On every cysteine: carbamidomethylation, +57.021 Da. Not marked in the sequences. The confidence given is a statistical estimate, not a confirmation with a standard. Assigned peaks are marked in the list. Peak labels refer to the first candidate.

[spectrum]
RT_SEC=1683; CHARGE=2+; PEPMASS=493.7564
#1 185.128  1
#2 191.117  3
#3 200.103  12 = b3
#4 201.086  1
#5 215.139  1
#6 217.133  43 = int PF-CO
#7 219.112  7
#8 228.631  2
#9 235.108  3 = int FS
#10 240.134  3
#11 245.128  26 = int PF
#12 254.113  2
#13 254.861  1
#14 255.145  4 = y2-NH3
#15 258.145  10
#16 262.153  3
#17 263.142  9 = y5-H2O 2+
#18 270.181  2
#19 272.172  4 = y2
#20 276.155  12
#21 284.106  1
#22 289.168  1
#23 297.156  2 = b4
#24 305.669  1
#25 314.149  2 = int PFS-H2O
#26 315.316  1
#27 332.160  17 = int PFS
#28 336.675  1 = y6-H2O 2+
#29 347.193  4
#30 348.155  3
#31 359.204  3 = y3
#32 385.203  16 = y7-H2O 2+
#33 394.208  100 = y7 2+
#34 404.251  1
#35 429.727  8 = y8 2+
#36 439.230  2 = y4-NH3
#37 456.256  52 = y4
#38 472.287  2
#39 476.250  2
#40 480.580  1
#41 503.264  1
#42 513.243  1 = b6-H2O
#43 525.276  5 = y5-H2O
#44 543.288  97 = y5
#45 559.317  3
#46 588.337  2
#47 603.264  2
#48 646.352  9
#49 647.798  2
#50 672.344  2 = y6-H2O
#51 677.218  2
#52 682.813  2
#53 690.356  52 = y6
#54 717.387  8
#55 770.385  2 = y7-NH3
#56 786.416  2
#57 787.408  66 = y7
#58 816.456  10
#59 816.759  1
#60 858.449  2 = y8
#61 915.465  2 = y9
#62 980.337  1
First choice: AGAPFSPSPR
Est. probability: 99%
Elemental formula: C44H67N13O13
Error: +0.1 ppm
Share of listed intensity explained: 82%
Cleavages seen: 8 of 9
From protein: Phosphatase PP2A regulatory subunit A/Splicing factor 3B subunit 1-like HEAT repeat domain-containing protein (CTHT_0026380, G0S6I9)
Neutral mass: 985.498 Da

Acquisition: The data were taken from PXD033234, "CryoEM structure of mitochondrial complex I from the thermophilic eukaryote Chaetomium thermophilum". The sample was sourced from Thermochaetoides thermophila. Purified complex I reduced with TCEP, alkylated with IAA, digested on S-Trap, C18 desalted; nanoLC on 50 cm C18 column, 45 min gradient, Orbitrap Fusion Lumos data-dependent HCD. Sample details: material: purified mitochondrial complex I. Digested with trypsin. MS/MS on Orbitrap Fusion Lumos, fragmentation by HCD.